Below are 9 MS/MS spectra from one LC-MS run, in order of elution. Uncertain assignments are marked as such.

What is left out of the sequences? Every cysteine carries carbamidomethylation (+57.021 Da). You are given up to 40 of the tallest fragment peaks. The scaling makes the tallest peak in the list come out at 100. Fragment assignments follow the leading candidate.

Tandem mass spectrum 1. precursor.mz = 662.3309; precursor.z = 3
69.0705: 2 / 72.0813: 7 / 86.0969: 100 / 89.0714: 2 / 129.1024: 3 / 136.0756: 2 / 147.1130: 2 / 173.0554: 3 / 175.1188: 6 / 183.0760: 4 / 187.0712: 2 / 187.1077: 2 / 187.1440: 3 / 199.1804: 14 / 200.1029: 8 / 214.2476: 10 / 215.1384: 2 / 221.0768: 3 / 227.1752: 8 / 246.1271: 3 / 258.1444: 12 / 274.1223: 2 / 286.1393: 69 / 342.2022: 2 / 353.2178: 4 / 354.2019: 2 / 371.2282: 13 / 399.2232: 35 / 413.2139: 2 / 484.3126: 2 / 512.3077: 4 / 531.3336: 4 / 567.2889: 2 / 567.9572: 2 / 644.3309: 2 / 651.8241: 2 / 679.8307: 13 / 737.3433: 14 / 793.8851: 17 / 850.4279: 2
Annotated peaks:
175.1188: y1 +R
531.3336: y4 +SIR
679.8307: y12 2+
737.3433: y13 2+ +D
793.8851: y14 2+ +I
850.4279: y15 2+ +I
567.2889: y15 3+
173.0554: b2 +GD
286.1393: b3 +I
399.2232: b4 +I
512.3077: b5 +I
258.1444: a3
371.2282: a4
484.3126: a5
199.1804: int II-CO
227.1752: int II
342.2022: int DII
86.0969: imm. L/I
136.0756: imm. Y
Candidate sequences:
1) GDIIIDGGNSHYPDSIRR, fairly confident
Explained intensity: 82%
Taxon: Cryptococcus neoformans

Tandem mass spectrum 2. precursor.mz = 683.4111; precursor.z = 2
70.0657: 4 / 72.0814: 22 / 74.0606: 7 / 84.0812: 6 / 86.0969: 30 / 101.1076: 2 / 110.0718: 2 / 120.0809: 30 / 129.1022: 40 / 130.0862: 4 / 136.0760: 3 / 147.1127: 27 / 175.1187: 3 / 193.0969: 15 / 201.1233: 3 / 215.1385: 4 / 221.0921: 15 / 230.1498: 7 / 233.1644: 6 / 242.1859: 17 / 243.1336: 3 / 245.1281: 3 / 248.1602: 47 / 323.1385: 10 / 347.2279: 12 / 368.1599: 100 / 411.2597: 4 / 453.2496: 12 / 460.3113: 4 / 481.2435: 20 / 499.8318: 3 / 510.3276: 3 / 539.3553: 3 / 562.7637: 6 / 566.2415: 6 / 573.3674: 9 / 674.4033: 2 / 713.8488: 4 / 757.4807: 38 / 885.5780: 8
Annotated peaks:
147.1127: y1 +K
248.1602: y2 +T
347.2279: y3 +V
460.3113: y4 +I
757.4807: y7 +PTV
885.5780: y8 +K
499.8318: y9 2+ +I
573.3674: y10 2+ +F
221.0921: b2 +GY
368.1599: b3 +F
481.2435: b4 +I
129.1022: y1-H2O
130.0862: y1-NH3
230.1498: y2-H2O
193.0969: a2
453.2496: a4
674.4033: precursor-H2O 2+
201.1233: int TV
242.1859: int IK
411.2597: int PTVI
510.3276: int PTVIV
70.0657: imm. P
72.0814: imm. V
74.0606: imm. T
84.0812: imm. K-NH3
86.0969: imm. L/I
101.1076: imm. K
120.0809: imm. F
136.0760: imm. Y
Candidate sequences:
1) GYFIKPTVIVTK, confident
Explained intensity: 91%
Taxon: Cryptococcus neoformans

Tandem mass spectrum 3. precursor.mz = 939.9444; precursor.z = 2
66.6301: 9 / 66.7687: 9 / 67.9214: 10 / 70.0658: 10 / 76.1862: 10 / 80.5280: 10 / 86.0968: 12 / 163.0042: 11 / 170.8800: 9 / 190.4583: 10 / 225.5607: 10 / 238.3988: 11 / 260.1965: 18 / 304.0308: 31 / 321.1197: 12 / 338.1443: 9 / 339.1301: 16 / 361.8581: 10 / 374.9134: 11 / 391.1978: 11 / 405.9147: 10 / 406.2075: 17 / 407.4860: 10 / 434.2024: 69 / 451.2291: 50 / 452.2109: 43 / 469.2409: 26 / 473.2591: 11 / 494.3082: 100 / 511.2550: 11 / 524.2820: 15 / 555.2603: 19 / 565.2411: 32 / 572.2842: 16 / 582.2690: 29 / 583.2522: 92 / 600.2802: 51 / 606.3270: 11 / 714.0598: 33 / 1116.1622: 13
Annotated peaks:
260.1965: y2 +IK
494.3082: y4 +PH
469.2409: b5
600.2802: b6 +M
338.1443: b4-H2O
339.1301: b4-NH3
451.2291: b5-H2O
452.2109: b5-NH3
582.2690: b6-H2O
583.2522: b6-NH3
572.2842: a6
70.0658: imm. P
86.0968: imm. L/I
Candidate sequences:
1) NGPSLMPGGSDDAWPHIK, tentative

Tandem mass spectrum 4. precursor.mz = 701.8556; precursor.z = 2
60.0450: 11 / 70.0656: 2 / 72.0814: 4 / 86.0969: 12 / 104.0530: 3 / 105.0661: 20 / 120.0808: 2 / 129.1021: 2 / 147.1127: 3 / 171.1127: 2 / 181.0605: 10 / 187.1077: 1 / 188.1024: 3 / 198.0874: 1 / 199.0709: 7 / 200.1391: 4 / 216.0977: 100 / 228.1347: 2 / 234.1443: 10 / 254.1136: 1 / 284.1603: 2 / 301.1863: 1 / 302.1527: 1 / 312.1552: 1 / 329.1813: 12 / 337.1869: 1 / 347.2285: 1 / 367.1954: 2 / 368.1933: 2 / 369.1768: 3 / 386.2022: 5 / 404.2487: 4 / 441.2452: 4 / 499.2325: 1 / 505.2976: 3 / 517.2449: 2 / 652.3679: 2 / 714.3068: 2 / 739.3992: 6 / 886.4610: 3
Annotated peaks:
147.1127: y1 +K
234.1443: y2 +S
347.2285: y3 +I
404.2487: y4 +G
505.2976: y5 +T
652.3679: y6 +F
739.3992: y7 +S
886.4610: y8 +F
216.0977: b2 +SQ
329.1813: b3 +I
386.2022: b4 +G
517.2449: b5 +M
129.1021: y1-H2O
198.0874: b2-H2O
199.0709: b2-NH3
312.1552: b3-NH3
368.1933: b4-H2O
369.1768: b4-NH3
499.2325: b5-H2O
60.0450: a1
188.1024: a2
301.1863: a3
171.1127: int IG
302.1527: int IGM
86.0969: imm. L/I
104.0530: imm. M
120.0808: imm. F
Candidate sequences:
1) SQIGMFSFTGISK, confident
Explained intensity: 79%
Taxon: Cryptococcus neoformans

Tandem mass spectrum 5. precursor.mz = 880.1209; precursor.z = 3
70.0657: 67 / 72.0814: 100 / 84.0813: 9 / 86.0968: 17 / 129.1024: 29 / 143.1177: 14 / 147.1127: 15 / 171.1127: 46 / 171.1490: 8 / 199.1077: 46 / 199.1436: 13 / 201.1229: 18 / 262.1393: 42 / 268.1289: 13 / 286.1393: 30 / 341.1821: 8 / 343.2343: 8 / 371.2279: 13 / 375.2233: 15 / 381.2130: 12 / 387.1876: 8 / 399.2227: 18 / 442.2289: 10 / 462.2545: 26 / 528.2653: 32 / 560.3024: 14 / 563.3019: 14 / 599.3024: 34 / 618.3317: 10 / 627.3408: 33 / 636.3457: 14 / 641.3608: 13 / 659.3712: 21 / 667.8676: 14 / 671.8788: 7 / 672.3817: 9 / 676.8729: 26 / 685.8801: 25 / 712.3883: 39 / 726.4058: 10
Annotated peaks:
147.1127: y1 +K
262.1393: y2 +D
375.2233: y3 +I
462.2545: y4 +S
563.3019: y5 +T
199.1077: b2 +PT
286.1393: b3 +S
399.2227: b4 +L
528.2653: b5 +E
599.3024: b6 +A
712.3883: b7 +L
636.3457: b13 2+
685.8801: b14 2+ +V
129.1024: y1-H2O
268.1289: b3-H2O
381.2130: b4-H2O
627.3408: b13-H2O 2+
676.8729: b14-H2O 2+
726.4058: b15-H2O 2+
171.1127: a2
371.2279: a4
171.1490: int VV-CO
199.1436: int VV
201.1229: int SL
387.1876: int VADT
70.0657: imm. P
72.0814: imm. V
84.0813: imm. K-NH3
86.0968: imm. L/I
Candidate sequences:
1) PTSLEALKATGTTVVADTGDFTSIDK, confident
Explained intensity: 86%
Taxon: Cryptococcus neoformans

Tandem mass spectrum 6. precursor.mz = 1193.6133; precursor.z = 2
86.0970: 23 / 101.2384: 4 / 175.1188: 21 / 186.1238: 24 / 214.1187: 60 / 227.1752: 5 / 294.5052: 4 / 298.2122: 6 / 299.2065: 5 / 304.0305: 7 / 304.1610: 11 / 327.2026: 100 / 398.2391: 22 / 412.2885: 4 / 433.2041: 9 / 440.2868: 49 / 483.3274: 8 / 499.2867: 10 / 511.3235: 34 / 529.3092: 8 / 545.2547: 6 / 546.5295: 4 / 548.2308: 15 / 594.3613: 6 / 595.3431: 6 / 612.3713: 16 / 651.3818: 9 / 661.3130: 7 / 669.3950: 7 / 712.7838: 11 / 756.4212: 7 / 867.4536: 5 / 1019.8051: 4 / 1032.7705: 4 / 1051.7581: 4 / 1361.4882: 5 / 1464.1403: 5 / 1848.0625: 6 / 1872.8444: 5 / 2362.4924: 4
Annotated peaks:
175.1188: y1 +R
304.1610: y2 +E
433.2041: y3 +E
548.2308: y4 +D
661.3130: y5 +I
214.1187: b2 +NV
327.2026: b3 +I
440.2868: b4 +I
511.3235: b5 +A
612.3713: b6 +T
669.3950: b7 +G
756.4212: b8 +S
594.3613: b6-H2O
595.3431: b6-NH3
651.3818: b7-H2O
867.4536: b9-H2O
186.1238: a2
299.2065: a3
412.2885: a4
483.3274: a5
227.1752: int II
298.2122: int IIA
86.0970: imm. L/I
Candidate sequences:
1) NVIIATGSEVTPFPGLEIDEER, confident
Explained intensity: 79%
Taxon: Cryptococcus neoformans

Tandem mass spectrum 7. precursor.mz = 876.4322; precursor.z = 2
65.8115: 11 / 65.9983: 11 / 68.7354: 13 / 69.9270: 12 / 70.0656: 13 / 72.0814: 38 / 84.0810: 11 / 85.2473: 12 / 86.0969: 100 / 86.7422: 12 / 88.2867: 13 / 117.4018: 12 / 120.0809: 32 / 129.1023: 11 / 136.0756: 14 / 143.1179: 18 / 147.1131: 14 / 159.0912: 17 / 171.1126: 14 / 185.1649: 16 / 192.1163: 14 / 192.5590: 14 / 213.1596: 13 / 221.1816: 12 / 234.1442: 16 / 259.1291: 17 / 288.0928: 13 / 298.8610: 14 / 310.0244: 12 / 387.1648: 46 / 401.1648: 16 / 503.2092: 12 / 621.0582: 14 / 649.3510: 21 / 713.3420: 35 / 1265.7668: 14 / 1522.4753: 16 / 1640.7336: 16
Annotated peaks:
147.1131: y1 +K
234.1442: y2 +S
387.1648: b3 +[Gln->pyro-Glu]-QQF
129.1023: y1-H2O
84.0810: imm. K-NH3
86.0969: imm. L/I
120.0809: imm. F
136.0756: imm. Y
Candidate sequences:
1) [Gln->pyro-Glu]-QQFIDDLEQALYASK, tentative

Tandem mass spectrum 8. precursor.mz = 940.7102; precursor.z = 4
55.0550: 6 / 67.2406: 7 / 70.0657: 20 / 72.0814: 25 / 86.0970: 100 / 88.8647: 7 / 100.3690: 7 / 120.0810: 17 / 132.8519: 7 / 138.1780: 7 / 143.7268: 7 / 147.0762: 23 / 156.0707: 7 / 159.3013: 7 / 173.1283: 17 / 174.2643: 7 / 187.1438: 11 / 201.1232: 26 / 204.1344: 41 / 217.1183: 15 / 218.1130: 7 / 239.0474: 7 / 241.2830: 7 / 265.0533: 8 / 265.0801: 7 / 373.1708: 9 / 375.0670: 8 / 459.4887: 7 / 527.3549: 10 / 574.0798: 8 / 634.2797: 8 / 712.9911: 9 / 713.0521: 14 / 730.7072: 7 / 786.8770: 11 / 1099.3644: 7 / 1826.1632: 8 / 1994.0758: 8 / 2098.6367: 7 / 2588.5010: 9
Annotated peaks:
786.8770: y15 2+
201.1232: b2 +IS
373.1708: b4 +GD
634.2797: b6 +FN
173.1283: a2
70.0657: imm. P
72.0814: imm. V
86.0970: imm. L/I
120.0810: imm. F
Candidate sequences:
1) ISGDFNPIHVNPYFSDLASLPGTITHGMWSSAATR, tentative

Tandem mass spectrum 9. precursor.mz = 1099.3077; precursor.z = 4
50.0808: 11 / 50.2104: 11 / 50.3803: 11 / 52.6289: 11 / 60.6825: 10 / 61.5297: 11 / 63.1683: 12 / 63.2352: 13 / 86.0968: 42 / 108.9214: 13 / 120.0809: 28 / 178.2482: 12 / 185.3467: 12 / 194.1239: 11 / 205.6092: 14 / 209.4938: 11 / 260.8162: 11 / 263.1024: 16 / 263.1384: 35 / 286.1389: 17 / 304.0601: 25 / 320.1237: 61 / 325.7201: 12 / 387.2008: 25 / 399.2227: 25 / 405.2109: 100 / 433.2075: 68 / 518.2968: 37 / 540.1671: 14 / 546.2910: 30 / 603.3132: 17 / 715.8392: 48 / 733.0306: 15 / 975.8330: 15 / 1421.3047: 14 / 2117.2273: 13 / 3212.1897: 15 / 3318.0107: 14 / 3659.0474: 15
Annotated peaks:
263.1024: b2 +FD
320.1237: b3 +G
433.2075: b4 +I
546.2910: b5 +L
603.3132: b6 +G
405.2109: a4
518.2968: a5
286.1389: int DGI
399.2227: int DGIL
86.0968: imm. L/I
120.0809: imm. F
Candidate sequences:
1) FDGILGLGYDTISVNHIVPPFYNM[Oxidation]LNQHLLDEPVFSFR, tentative

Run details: The sample was taken from Cryptococcus neoformans VNI. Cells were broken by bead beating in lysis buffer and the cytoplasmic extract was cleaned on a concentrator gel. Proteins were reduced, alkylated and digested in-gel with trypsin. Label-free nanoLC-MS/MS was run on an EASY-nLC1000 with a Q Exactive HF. The sample: strain: clinical isolate 2807 (VNI); material: cytoplasmic protein extract of yeast cells; medium: minimal medium. The peptides come from proteins digested with trypsin. Measured on Q Exactive HF.